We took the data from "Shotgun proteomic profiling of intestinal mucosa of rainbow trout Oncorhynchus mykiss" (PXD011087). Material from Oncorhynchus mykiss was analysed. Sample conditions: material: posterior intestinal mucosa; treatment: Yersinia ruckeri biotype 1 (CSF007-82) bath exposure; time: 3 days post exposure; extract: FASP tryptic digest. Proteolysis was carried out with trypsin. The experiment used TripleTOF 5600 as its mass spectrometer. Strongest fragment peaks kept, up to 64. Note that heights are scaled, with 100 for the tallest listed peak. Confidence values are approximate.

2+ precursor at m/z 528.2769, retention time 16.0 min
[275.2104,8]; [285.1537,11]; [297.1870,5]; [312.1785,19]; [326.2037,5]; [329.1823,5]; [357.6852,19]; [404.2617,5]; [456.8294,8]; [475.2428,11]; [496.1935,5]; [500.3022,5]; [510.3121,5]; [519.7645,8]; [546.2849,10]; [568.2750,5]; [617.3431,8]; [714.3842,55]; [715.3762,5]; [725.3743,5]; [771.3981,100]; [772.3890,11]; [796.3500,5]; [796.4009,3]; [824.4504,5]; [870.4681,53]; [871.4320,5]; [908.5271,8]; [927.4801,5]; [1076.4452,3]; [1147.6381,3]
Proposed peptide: GQVGPAAEQAK (prob. 99%)
Modified residues: none | Theoretical neutral mass: 1054.5407 Da | Precursor mass error: -1.4 ppm | Bond coverage: 5 of 10 | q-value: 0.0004
Fragment annotation: 771.3981: y8, 714.3842: y7, 870.4681: y9, 285.1537: b3, 475.2428: y4, 546.2849: y5, 519.7645: parent-NH3++, 329.1823: y3-NH3